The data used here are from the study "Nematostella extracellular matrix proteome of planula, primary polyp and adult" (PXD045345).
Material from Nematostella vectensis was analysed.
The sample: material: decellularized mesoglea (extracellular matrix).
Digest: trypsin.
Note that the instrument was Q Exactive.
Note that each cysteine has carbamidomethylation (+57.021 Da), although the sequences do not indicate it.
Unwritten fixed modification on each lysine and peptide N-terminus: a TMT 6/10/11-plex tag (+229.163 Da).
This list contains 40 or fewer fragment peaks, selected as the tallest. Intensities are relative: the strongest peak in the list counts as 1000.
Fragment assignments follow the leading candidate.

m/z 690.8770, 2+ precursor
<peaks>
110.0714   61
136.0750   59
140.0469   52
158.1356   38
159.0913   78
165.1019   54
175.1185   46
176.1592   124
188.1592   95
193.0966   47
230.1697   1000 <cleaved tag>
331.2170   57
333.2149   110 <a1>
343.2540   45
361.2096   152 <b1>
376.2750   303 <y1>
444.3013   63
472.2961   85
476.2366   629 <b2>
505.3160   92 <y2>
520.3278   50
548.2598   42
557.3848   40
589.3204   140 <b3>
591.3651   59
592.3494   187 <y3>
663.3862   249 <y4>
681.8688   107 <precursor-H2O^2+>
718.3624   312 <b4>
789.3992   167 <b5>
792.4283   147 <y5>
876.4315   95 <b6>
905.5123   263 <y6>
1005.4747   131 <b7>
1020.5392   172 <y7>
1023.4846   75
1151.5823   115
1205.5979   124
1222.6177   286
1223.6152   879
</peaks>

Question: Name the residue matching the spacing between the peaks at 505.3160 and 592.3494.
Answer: Here the gap is 87.0334, a match for serine (S) with its residue mass of 87.0320.

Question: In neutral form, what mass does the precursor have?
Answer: 1379.739 Da, the result of (m/z minus 1.00728) times 2.

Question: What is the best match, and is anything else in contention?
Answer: MDLEASEK (confidence 99%)

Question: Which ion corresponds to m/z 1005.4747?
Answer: The peak at m/z 1005.4747 is assigned to b7, which represents the first 7 residues (MDLEASE), charge 1+.

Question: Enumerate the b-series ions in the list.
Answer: b1, b2, b3, b4, b5, b6 and b7.